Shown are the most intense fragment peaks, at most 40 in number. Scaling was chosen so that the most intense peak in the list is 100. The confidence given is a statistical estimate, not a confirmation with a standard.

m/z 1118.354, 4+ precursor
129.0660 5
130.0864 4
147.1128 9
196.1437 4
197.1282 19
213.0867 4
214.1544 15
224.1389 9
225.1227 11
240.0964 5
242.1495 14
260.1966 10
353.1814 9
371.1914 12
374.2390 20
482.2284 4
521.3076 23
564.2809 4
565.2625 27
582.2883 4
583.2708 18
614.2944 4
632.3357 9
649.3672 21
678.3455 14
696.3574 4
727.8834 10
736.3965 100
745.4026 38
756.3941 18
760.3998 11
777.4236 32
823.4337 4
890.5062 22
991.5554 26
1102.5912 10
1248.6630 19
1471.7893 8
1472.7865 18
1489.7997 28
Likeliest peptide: NKIKVMHKQLLLFHNAVSAYFAGNQKQLEQTLQQFNIK, probability 0.90
Monoisotopic mass: 4469.4158 Da | Explained intensity: 71% | Bond coverage: 10 of 37 | From protein: Arfaptin-2 (ARFIP2, P53365) | Protein positions: 289-326 | Observed mass: 4469.387 Da | Residues whose order the peaks leave open: N1-K26, Q27-L28, E29-Q30
Assignments: 129.07 int AG | 130.09 y(1)-NH3+ | 147.11 y(1)+ | 214.15 int QL-CO | 242.15 int QL | 260.20 y(2)+ | 353.18 int QLE-H2O | 371.19 int QLE | 374.24 y(3)+ | 521.31 y(4)+ | 632.34 y(5)-NH3+ | 649.37 y(5)+ | 736.40 y(12)-H2O++ | 745.40 y(12)++ | 760.40 y(6)-NH3+ | 777.42 y(6)+ | 890.51 y(7)+ | 991.56 y(8)+ | 1102.59 y(9)-NH3+ | 1248.66 y(10)+ | 1471.79 y(12)-H2O+ | 1489.80 y(12)+

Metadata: This one is from Homo sapiens. Fragmentation: HCD.